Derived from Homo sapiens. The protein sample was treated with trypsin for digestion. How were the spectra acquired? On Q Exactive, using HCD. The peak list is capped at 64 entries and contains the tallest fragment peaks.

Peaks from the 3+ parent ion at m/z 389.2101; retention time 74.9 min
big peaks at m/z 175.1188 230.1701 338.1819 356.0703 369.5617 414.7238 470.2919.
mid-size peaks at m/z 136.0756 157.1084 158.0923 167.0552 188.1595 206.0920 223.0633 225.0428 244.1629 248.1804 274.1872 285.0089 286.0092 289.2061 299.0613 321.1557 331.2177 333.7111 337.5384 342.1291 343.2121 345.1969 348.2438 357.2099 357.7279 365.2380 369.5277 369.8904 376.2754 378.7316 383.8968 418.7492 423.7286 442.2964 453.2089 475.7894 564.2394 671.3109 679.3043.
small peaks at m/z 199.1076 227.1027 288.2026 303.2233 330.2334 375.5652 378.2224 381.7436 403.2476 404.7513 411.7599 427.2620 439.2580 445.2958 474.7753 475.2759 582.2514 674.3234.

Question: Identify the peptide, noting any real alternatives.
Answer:
1) (tmt)-TRPEDYR	0.99

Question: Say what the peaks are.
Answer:
338.1819 y2
175.1188 y1
414.7238 b5++
230.1701 intact tag
470.2919 b2-NH3
136.0756 immonium Y
357.2099 b4++
158.0923 y1-NH3
679.3043 y5
321.1557 y2-NH3
342.1291 internal PED
331.2177 b1
244.1629 b2++
453.2089 y3
157.1084 y1-H2O
564.2394 y4-H2O
582.2514 y4
227.1027 internal PE
303.2233 a1
199.1076 internal PE-CO